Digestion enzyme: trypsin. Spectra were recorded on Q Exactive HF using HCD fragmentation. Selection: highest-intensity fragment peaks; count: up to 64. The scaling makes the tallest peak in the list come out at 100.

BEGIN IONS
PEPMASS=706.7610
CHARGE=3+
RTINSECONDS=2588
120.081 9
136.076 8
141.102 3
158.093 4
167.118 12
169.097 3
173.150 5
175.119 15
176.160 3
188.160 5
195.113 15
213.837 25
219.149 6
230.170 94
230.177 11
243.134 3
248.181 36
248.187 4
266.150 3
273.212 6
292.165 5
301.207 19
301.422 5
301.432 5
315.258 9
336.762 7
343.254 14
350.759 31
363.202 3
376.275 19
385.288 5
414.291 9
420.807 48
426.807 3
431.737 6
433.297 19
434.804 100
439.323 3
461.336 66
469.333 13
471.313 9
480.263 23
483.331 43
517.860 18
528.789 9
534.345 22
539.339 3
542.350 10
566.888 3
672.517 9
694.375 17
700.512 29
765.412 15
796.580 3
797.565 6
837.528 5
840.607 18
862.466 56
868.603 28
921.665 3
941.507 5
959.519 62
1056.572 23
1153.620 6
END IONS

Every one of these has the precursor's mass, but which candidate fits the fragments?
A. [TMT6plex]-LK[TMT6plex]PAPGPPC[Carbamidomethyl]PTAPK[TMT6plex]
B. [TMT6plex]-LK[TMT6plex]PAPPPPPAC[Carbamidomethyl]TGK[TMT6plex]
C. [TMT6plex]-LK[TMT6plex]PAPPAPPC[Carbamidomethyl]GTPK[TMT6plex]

Answer: B
The matched b and y ions number 9 for A, 19 for B and 11 for C.

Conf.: 99%
Marked peaks: PA-CO internal (141.102) | PP-CO internal (167.118) | PA internal (169.097) | PP internal (195.113) | tag ion (230.170) | PAP internal (266.150) | PPP internal (292.165) | a1 (315.258) | b1 (343.254) | b2^2 (350.759) | PAPP internal (363.202) | y1 (376.275) | y6^2 (431.737) | y2 (433.297) | b4^2 (434.804) | y7^2 (480.263) | b5^2 (483.331) | y8^2 (528.789) | y3 (534.345) | a2 (672.517) | y4 (694.375) | b2 (700.512) | y5 (765.412) | b3 (797.565) | a4 (840.607) | y6 (862.466) | b4 (868.603) | y7-H2O (941.507) | y7 (959.519) | y8 (1056.572) | y9 (1153.620)